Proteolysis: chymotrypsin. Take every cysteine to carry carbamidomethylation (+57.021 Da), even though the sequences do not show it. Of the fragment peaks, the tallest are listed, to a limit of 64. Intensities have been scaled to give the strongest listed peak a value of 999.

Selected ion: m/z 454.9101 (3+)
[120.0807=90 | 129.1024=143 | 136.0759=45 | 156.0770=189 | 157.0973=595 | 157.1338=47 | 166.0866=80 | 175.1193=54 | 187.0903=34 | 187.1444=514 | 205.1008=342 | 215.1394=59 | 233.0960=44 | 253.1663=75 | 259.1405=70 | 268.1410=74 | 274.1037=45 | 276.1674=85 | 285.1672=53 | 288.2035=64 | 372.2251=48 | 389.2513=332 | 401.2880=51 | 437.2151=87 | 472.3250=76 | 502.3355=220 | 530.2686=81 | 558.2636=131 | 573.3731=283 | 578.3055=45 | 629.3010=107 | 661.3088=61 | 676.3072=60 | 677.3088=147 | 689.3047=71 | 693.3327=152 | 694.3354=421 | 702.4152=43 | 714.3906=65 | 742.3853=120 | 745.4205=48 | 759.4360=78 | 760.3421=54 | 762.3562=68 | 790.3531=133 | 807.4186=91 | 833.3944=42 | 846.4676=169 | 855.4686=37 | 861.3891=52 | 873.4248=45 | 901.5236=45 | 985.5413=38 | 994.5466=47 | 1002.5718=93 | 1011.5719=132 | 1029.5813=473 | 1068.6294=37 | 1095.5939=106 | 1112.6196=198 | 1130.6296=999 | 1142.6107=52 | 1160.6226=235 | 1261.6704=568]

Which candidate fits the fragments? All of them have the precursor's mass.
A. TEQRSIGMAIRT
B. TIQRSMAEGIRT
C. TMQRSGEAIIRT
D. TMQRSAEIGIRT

Candidate C, TMQRSGEAIIRT.

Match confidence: 0.99
Assignments: a2 (205.1008); b2 (233.0960); y2-NH3 (259.1405); internal-SGE (274.1037); y2 (276.1674); internal-QR (285.1672); y3-NH3 (372.2251); y3 (389.2513); y4 (502.3355); y5 (573.3731); b6 (661.3088); y6 (702.4152); y7 (759.4360); a7 (762.3562); b7 (790.3531); a8 (833.3944); y8 (846.4676); b8 (861.3891); y9-NH3 (985.5413); y9 (1002.5718); y10-H2O (1112.6196); y10 (1130.6296); y11 (1261.6704)